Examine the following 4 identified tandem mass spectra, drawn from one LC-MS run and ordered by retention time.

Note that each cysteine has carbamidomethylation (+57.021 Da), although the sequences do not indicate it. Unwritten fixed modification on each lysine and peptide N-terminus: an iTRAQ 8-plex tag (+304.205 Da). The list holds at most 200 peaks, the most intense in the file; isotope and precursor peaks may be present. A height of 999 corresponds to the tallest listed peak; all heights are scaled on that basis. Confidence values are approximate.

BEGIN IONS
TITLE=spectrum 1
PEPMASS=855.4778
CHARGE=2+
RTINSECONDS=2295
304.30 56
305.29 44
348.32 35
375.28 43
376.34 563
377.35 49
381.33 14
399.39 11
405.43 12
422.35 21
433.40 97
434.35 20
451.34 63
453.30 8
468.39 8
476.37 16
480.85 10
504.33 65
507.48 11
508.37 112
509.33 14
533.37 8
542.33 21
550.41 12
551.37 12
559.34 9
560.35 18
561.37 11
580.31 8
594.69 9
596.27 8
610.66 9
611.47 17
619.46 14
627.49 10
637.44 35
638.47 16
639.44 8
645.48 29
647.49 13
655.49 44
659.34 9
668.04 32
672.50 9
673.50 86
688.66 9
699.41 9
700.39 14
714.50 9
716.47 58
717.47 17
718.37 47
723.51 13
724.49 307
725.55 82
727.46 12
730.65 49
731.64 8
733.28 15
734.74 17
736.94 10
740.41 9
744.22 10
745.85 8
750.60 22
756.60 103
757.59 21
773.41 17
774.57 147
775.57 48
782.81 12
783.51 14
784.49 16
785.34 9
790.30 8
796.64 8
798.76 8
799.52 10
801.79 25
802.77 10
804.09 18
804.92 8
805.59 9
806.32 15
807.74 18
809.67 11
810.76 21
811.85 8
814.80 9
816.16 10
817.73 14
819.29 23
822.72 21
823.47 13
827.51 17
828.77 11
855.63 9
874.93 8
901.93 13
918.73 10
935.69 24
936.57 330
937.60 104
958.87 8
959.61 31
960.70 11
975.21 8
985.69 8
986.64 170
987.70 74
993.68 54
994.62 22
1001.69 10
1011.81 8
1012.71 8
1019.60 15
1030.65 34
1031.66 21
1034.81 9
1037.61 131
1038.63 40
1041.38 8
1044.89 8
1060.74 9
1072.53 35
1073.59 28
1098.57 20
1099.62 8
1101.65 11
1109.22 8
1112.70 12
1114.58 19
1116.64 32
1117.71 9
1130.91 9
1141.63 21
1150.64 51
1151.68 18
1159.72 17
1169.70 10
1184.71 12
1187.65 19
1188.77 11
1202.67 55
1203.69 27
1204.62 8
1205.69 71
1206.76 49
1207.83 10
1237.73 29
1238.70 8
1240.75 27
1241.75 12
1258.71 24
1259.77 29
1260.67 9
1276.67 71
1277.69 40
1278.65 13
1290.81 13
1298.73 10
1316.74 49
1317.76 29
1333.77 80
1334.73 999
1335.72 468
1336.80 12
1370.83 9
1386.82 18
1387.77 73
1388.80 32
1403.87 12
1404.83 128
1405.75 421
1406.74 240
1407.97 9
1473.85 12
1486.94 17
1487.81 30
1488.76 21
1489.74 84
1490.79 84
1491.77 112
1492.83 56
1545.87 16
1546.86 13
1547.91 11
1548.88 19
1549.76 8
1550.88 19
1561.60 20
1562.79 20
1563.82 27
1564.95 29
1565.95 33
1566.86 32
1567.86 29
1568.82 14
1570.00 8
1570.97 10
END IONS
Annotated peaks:
- a1+, 348.32
- b1+, 376.34
- b1+ M+1, 377.35
- y1-H2O+, 433.40
- y1+, 451.34
- y2+, 508.37
- y2+ M+1, 509.33
- b3-H2O+, 542.33
- y3+, 637.44
- y3+ M+1, 638.47
- a4+, 645.48
- b4-H2O+, 655.49
- y10++, 668.04
- b4+, 673.50
- y4+, 724.49
- y4+ M+1, 725.55
- b5-H2O+, 756.60
- b5-H2O+ M+1, 757.59
- b5+, 774.57
- b5+ M+1, 775.57
- y6+, 936.57
- y6+ M+1, 937.60
- b7+, 986.64
- b7+ M+1, 987.70
- y7+, 1037.61
- y7+ M+1, 1038.63
- y8+, 1150.64
- y8+ M+1, 1151.68
- b9+, 1202.67
- b9+ M+1, 1203.69
- y9+, 1237.73
- y9+ M+1, 1238.70
- b10+, 1259.77
- b10+ M+1, 1260.67
- y10-H2O+, 1316.74
- y10+, 1334.73
- y10+ M+1, 1335.72
Candidate: APSLTPDSEGK
ID confidence: secure, 99%
Modified residues: only the fixed ones
Explained intensity: 53%
Bond coverage: 9 of 10

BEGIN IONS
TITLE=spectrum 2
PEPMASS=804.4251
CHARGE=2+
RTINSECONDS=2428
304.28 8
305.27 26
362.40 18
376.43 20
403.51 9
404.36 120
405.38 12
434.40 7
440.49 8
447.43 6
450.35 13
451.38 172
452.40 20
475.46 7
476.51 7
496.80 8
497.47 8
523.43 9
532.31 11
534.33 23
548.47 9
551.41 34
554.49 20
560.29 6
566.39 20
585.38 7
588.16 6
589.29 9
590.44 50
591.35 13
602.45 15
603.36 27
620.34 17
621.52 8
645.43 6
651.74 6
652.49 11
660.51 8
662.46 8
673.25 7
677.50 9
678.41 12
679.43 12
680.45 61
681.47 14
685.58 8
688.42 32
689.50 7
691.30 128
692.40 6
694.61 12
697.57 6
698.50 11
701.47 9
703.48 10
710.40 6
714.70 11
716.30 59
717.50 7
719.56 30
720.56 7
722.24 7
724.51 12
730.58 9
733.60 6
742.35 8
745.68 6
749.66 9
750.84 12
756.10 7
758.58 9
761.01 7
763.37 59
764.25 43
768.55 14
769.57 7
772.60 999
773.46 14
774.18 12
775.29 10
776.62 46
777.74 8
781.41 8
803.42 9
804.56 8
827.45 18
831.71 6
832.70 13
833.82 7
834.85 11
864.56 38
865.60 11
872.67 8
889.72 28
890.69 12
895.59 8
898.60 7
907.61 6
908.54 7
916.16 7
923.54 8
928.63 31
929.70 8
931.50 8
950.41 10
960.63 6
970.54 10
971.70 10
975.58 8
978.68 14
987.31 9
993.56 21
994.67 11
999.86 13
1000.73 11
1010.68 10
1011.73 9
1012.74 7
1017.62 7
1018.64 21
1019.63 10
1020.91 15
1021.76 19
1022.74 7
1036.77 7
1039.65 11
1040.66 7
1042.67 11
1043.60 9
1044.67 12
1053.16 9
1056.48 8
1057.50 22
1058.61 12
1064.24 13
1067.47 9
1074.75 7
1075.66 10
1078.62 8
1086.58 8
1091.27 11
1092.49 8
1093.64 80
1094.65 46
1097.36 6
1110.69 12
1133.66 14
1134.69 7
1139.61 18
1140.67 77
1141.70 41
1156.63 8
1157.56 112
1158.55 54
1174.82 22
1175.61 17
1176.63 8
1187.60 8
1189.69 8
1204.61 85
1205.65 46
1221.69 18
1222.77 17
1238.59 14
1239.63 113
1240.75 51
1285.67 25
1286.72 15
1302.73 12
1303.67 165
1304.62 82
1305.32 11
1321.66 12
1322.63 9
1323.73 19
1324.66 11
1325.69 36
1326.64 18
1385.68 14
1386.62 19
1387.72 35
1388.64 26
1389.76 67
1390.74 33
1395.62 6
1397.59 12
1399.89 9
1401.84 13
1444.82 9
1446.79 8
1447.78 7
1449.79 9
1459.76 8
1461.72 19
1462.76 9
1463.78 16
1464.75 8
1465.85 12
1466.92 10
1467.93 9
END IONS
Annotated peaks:
- a1+, 376.43
- b1+, 404.36
- b1+ M+1, 405.38
- y1+, 451.38
- y1+ M+1, 452.40
- b2-NH3+, 534.33
- b2+, 551.41
- y2+, 566.39
- b3+, 680.45
- b3+ M+1, 681.47
- y5+, 928.63
- y5+ M+1, 929.70
- y6+, 1057.50
- y6+ M+1, 1058.61
- b7-NH3+, 1140.67
- b7-NH3+ M+1, 1141.70
- b7+, 1157.56
- b7+ M+1, 1158.55
- y7+, 1204.61
- y7+ M+1, 1205.65
Candidate: VFEM(ox)SQDK
ID confidence: probable, 90%
Modified residues: oxidation on M4
Explained intensity: 20%
Bond coverage: 5 of 7

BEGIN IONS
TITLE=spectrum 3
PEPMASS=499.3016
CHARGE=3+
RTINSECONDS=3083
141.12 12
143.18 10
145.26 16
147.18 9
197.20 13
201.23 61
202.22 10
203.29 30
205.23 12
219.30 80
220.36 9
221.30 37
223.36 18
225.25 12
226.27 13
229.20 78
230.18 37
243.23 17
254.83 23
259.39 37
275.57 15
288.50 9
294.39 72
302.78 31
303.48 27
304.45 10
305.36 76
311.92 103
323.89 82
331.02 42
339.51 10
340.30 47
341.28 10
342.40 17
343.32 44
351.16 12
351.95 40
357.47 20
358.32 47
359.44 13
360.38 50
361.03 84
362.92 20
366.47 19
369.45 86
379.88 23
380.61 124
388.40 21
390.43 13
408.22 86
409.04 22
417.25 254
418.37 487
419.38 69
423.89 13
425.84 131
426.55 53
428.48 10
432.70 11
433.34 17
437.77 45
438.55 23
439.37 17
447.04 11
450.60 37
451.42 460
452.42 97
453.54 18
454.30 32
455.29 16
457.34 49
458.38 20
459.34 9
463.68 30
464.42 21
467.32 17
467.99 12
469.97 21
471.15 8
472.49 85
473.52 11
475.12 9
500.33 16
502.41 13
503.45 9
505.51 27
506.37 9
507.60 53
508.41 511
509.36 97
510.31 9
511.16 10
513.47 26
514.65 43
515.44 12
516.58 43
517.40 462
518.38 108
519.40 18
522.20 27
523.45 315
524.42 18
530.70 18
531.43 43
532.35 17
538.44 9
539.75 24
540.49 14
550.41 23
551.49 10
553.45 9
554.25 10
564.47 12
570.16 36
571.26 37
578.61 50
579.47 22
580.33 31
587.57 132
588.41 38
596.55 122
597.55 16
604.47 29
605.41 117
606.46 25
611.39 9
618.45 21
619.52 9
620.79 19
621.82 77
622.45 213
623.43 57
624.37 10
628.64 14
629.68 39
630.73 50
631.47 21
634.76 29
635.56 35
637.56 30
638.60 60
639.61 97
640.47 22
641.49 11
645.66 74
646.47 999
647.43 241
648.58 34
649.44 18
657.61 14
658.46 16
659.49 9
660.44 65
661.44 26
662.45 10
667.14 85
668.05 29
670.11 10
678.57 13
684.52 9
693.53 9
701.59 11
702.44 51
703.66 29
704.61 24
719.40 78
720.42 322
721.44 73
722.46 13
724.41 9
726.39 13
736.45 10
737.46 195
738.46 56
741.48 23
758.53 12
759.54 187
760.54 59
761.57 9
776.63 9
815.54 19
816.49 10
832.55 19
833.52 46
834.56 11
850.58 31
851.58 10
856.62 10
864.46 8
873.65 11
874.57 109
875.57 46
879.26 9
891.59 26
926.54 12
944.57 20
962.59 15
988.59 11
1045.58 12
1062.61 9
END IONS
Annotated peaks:
- y3++, 311.92
- b3++, 323.89
- y4++, 369.45
- b4++, 380.61
- b1+, 418.37
- b1+ M+1, 419.38
- y5++, 425.84
- y1+, 451.42
- y1+ M+1, 452.42
- y2+, 508.41
- y2+ M+1, 509.36
- b2+, 517.40
- b2+ M+1, 518.38
- b7++, 523.45
- y3-H2O+, 604.47
- y3-NH3+, 605.41
- y3-NH3+ M+1, 606.46
- a3+, 618.45
- y3+, 622.45
- y3+ M+1, 623.43
- b3+, 646.47
- b3+ M+1, 647.43
- y4-NH3+, 720.42
- y4-NH3+ M+1, 721.44
- y4+, 737.46
- y4+ M+1, 738.46
- b4+, 759.54
- b4+ M+1, 760.54
- y5+, 850.58
- y5+ M+1, 851.58
- b5+, 874.57
- b5+ M+1, 875.57
Candidate: LVEIDNGK
ID confidence: secure, 99%
Modified residues: only the fixed ones
Explained intensity: 55%
Bond coverage: 7 of 7

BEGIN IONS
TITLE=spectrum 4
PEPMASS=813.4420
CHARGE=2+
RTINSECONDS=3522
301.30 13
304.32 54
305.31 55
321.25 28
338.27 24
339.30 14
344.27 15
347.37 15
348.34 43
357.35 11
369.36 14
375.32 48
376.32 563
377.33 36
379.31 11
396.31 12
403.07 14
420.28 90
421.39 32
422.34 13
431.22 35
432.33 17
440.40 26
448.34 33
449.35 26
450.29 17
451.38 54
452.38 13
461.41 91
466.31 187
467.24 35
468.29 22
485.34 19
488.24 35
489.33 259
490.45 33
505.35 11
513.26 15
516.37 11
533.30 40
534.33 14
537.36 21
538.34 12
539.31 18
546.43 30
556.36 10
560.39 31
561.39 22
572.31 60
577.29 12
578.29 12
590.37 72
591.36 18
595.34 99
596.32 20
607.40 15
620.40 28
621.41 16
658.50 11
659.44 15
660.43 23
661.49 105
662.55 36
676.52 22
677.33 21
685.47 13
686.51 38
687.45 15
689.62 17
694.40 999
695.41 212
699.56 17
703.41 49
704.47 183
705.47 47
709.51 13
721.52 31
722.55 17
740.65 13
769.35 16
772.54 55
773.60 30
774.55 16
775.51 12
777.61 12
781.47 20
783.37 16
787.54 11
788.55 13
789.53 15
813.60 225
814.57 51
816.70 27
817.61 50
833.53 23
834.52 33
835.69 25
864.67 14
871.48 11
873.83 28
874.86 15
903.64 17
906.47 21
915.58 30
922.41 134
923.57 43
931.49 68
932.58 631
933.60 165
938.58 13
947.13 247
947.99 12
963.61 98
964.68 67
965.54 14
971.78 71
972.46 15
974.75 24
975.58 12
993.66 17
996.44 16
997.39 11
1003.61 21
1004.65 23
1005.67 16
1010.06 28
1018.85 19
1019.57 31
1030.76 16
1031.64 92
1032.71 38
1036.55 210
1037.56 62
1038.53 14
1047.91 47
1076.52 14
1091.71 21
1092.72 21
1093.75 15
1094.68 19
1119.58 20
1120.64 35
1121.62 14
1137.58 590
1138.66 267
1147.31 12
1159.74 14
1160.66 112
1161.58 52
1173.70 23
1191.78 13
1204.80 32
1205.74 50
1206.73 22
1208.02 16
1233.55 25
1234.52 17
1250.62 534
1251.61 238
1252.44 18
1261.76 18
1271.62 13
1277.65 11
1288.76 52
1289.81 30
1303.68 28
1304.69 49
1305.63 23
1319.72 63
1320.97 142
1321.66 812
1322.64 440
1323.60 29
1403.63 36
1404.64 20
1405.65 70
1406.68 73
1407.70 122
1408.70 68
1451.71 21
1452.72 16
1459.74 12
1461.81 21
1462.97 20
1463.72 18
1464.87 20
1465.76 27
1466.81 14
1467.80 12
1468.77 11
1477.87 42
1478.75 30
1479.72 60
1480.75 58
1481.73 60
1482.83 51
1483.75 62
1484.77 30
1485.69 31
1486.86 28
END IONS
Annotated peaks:
- y2+, 338.27
- a1+, 348.34
- b1+, 376.32
- b1+ M+1, 377.33
- a2+, 461.41
- y3+, 466.31
- y3+ M+1, 467.24
- b2+, 489.33
- b2+ M+1, 490.45
- b3+, 590.37
- b3+ M+1, 591.36
- y4+, 595.34
- y4+ M+1, 596.32
- b4-H2O+, 686.51
- y5+, 694.40
- y5+ M+1, 695.41
- b4+, 704.47
- b4+ M+1, 705.47
- b5+, 817.61
- b6-NH3+, 915.58
- y7+, 922.41
- y7+ M+1, 923.57
- b6+, 932.58
- b6+ M+1, 933.60
- b7+, 1031.64
- b7+ M+1, 1032.71
- y8+, 1036.55
- y8+ M+1, 1037.56
- y9+, 1137.58
- y9+ M+1, 1138.66
- b8+, 1160.66
- b8+ M+1, 1161.58
- y10+, 1250.62
- y10+ M+1, 1251.61
- b9+, 1288.76
- b9+ M+1, 1289.81
- b10+, 1451.71
- b10+ M+1, 1452.72
Candidate: AITNLDVEQYR
ID confidence: secure, 99%
Modified residues: only the fixed ones
Explained intensity: 51%
Bond coverage: 10 of 10

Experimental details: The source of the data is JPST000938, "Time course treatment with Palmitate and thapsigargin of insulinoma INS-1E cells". This sample is of Rattus rattus origin. Proteins digested, iTRAQ 8-plex labelled, pooled, fractionated by liquid chromatography (fractions each run separately), analysed by LC-MS/MS on LTQ Orbitrap Velos. Protein cleavage by trypsin. Which instrument and fragmentation? LTQ Orbitrap Velos and CID. Fragment masses are of low resolution, good to about 0.5 m/z.